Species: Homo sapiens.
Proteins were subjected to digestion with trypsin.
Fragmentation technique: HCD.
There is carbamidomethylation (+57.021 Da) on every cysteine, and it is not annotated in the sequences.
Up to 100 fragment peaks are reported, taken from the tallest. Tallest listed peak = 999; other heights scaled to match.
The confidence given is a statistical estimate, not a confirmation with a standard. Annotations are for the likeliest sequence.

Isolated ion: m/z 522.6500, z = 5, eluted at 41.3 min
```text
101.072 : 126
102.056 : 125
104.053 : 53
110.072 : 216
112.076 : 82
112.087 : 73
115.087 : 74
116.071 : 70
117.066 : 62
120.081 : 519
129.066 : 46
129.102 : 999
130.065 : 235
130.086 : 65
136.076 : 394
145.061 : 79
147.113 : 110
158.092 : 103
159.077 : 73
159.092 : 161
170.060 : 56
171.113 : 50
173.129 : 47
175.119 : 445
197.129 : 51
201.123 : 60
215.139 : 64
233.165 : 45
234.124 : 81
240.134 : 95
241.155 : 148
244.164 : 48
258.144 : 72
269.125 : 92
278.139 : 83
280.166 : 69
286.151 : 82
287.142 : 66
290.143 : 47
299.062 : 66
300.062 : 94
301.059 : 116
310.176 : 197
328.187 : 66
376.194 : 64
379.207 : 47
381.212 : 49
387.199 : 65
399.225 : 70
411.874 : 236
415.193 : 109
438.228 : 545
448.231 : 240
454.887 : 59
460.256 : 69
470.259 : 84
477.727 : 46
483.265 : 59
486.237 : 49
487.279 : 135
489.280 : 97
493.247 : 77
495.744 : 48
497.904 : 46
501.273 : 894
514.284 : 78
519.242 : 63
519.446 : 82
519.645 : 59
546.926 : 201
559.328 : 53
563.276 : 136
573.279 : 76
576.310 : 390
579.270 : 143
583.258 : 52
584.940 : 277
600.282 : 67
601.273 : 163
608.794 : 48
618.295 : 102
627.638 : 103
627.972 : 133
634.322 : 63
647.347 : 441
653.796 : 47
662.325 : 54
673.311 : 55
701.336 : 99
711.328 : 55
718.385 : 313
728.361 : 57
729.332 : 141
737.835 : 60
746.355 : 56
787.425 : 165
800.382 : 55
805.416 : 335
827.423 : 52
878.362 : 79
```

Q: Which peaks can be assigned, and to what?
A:
  101.072 imm(Q)
  102.056 a1
  112.087 imm(R-NH3)
  120.081 imm(F)
  158.092 y1-NH3
  159.092 imm(W)
  175.119 y1
  269.125 b2-NH3
  286.151 b2
  387.199 a3
  411.874 y10+++
  415.193 b3
  438.228 y7++
  448.231 y3
  454.887 y11+++
  477.727 b7-NH3++
  486.237 b7++
  495.744 y8++
  497.904 y12+++
  519.242 prec-NH3^5
  519.446 prec-NH3^5 M+1
  519.645 prec-NH3^5 M+2
  546.926 y13+++
  573.279 a4
  583.258 b4-H2O
  584.940 y14+++
  601.273 b4
  608.794 y10-NH3++
  627.638 y15+++
  627.972 y15+++ M+1
  662.325 y5
  673.311 y11-NH3++
  701.336 a5
  711.328 b5-H2O
  729.332 b5
  737.835 y12-NH3++
  746.355 y12++

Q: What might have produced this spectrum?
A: EREWQKNFEESRDGRVDSWR [0.99]